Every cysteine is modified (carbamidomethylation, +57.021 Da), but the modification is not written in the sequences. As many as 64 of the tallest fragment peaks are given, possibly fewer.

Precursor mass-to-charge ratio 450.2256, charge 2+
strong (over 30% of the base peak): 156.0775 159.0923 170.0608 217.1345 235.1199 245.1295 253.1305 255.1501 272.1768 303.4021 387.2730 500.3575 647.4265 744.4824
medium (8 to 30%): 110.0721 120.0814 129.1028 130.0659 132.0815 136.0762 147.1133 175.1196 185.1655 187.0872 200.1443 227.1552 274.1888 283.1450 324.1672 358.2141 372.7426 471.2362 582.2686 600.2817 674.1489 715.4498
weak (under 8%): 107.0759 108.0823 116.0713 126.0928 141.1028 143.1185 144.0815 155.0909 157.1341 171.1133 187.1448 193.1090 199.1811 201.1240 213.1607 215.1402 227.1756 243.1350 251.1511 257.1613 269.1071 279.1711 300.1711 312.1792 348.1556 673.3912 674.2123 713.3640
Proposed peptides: {"WIEFAPH": 0.99}
PTMs: none
Chemical formula: C45H58N10O10
Explained intensity: 35%
Bond coverage: 6 of 6
Protein's organism: Drosophila melanogaster
Cleavage: one end was not made by the enzyme
Fragment ions: 156.0775 y1 | 253.1305 y2 | 324.1672 y3 | 471.2362 y4 | 600.2817 y5 | 713.3640 y6 | 300.1711 b2 | 235.1199 y2-H2O | 582.2686 y5-H2O | 272.1768 a2 | 348.1556 internal EFA | 110.0721 imm H | 120.0814 imm F | 159.0923 imm W

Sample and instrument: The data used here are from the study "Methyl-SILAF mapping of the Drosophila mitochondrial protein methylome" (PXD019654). Source species: Drosophila melanogaster. Digestion protease: trypsin. Note that fragmentation was by HCD.